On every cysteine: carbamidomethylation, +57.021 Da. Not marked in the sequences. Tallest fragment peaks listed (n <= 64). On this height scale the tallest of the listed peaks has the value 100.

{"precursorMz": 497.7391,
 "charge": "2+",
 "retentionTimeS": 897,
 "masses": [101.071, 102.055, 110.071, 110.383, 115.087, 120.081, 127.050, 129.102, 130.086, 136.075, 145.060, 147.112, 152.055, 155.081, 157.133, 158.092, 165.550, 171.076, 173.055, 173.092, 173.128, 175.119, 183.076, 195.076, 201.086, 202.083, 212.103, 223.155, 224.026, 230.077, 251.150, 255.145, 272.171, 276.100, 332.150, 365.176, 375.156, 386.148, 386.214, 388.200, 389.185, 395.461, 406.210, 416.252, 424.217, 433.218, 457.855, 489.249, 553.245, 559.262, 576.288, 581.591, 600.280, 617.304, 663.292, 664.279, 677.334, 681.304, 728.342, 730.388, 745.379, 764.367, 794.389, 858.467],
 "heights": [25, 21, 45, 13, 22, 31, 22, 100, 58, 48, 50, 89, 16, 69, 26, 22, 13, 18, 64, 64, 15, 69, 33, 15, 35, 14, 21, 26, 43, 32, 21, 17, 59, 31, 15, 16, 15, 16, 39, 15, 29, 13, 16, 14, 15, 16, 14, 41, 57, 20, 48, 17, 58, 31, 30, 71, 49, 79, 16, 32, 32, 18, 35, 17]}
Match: EAIQM[+15.9949]QMK [firm, 99%]
PTMs: oxidation on M5
Monoisotopic mass: 993.4623 Da
Precursor mass error: +1.3 ppm
Intensity explained: 40%
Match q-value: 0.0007
Residues the ladder does not order: Q6-M7
Labelled peaks:
129.102,y1-H2O
147.112,y1
681.304,y5
664.279,y5-NH3
173.092,a2
130.086,y1-NH3
553.245,y4
489.249,y4-CH4SO
794.389,y6
201.086,b2
183.076,b2-H2O
730.388,y6-CH4SO
617.304,y5-CH4SO
389.185,y3-NH3
101.071,imm Q
102.055,a1
433.218,y7^2
406.210,y3
388.200,y3-H2O
424.217,b4-H2O

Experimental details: Protease for the digest: trypsin. Spectra were recorded on Q Exactive HF using HCD fragmentation.